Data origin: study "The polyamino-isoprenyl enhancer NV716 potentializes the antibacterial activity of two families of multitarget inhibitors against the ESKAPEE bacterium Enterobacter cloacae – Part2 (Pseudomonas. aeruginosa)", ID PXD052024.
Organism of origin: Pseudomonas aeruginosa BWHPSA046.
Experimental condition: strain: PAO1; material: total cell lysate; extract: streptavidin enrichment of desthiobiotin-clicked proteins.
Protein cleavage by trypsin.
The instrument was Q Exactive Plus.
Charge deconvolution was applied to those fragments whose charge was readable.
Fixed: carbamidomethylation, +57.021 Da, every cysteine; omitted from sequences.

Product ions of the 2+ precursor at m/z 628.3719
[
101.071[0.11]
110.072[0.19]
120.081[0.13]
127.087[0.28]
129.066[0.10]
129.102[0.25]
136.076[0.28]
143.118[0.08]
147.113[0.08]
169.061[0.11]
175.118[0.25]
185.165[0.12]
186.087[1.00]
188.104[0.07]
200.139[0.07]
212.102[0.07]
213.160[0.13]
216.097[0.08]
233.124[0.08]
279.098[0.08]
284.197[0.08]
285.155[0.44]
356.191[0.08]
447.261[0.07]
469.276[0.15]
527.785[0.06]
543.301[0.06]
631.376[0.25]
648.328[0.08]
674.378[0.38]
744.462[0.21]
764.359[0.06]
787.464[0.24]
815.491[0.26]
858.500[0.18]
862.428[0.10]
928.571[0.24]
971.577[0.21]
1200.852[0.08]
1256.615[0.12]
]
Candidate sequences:
#1 GQVLAIGGLK[Carbamyl]EK | 90%
Modified residues: carbamylation on K10 | Theoretical neutral mass: 1254.7296 Da | Bond coverage: 7 of 11 | Precursor neutral mass: 1254.729 Da | Order not fixed by the main ion series: G1-Q2, G7-L9, K10-E11
Marked peaks: 101.071 (Q immonium), 129.102 (y1-H2O), 147.113 (y1), 169.061 (b2-NH3), 185.165 (int. VL-CO), 186.087 (b2), 213.160 (int. VL), 284.197 (int. VLA), 285.155 (b3), 447.261 (y3), 469.276 (b5), 674.378 (y6), 787.464 (y7), 858.500 (y8), 971.577 (y9)